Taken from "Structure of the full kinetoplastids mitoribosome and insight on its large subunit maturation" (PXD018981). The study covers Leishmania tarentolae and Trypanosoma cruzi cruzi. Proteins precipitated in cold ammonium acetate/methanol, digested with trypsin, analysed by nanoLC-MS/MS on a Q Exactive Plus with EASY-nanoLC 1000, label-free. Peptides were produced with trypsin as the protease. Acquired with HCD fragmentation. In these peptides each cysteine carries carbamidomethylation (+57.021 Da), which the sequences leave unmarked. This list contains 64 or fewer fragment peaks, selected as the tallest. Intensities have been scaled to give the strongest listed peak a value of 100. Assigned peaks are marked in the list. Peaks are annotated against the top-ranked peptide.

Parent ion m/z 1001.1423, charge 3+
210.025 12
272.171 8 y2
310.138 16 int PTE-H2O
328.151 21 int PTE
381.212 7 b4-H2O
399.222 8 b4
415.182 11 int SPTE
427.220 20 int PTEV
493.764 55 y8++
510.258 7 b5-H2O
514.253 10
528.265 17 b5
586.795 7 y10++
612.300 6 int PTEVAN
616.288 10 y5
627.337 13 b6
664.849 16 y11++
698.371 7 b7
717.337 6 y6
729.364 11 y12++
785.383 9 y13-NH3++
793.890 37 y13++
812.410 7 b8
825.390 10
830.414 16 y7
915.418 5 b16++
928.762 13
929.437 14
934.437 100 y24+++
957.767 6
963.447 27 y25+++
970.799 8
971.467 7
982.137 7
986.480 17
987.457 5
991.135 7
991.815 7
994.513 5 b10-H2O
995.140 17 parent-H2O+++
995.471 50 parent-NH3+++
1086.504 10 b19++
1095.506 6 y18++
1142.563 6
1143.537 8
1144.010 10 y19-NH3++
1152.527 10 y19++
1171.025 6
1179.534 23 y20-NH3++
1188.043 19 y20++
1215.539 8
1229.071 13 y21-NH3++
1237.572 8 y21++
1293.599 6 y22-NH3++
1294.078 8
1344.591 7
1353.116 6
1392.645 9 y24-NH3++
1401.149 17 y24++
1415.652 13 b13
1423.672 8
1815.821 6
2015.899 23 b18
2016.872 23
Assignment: ISPTEVANSICQDEERADRLTPCSPR 99%
PTMs: only the fixed ones | Molecular formula: C121H201N39O46S2 | Theoretical neutral mass: 3000.4029 Da | Mass error: +0.7 ppm | Backbone bonds with an ion: 16 of 25 | Taxon: Leishmania tarentolae | Residues whose order the peaks leave open: P3-T4, S9-D13, A17-D18, P22-S24, P25-R26